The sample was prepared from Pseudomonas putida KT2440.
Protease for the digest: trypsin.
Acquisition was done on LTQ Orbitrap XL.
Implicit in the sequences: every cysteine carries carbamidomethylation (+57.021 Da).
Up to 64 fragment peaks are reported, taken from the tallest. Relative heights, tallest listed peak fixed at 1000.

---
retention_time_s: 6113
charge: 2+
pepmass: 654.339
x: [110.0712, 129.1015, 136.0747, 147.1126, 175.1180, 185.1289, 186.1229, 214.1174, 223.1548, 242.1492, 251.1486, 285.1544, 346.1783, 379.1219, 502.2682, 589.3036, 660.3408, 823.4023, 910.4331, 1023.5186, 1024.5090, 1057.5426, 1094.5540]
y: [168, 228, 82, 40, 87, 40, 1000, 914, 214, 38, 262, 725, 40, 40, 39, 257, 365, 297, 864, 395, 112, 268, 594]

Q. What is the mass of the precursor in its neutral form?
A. Using (m/z − 1.00728) × 2, the mass is 1306.663 Da.

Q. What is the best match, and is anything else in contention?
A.
1. NVALSYASGVGGGR [0.99]

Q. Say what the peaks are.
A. immonium Y 136.0747 | y1 175.1180 | internal-AL 185.1289 | a2 186.1229 | b2 214.1174 | b3 285.1544 | y4 346.1783 | y6 502.2682 | y7 589.3036 | y8 660.3408 | y9 823.4023 | y10 910.4331 | y11 1023.5186 | y12 1094.5540

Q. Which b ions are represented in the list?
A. b2 and b3.

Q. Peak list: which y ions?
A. y1, y4, y6, y7, y8, y9, y10, y11 and y12.

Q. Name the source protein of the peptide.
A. Ketol-acid reductoisomerase (NADP(+)) (ilvC, Q88DZ0), residues 162 to 175.

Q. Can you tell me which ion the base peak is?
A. m/z 186.1229 is labelled a2, which refers to the first 2 residues (NV), charge 1+, minus CO.